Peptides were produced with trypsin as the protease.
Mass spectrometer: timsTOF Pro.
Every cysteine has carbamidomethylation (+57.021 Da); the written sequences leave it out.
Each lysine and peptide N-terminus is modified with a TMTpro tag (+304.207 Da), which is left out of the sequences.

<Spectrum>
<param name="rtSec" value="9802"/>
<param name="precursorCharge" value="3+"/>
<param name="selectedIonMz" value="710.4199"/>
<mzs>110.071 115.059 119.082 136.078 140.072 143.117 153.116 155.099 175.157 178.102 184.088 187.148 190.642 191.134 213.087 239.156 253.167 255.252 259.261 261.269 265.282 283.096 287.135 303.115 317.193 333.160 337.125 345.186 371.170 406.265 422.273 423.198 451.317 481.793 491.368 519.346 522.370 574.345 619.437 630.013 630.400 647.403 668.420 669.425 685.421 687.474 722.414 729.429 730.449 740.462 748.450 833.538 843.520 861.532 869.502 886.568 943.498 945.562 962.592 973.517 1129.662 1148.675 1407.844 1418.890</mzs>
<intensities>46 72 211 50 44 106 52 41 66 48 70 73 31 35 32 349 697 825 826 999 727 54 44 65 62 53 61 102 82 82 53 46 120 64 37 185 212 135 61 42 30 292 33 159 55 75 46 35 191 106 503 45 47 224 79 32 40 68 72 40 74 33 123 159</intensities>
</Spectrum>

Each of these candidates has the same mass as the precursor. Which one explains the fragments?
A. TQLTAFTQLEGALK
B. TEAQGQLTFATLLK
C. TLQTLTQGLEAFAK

Option: C; peptide: TLQTLTQGLEAFAK.

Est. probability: 0.99
Peak labels:
- 253.167: y2-NH3++
- 287.135: int. TQG
- 406.265: b1
- 451.317: y1
- 519.346: b2
- 647.403: b3
- 669.425: y3
- 730.449: b4-H2O
- 740.462: y4
- 748.450: b4
- 833.538: a5
- 843.520: b5-H2O
- 861.532: b5
- 869.502: y5
- 945.562: b6-NH3
- 962.592: b6
- 1129.662: b8-H2O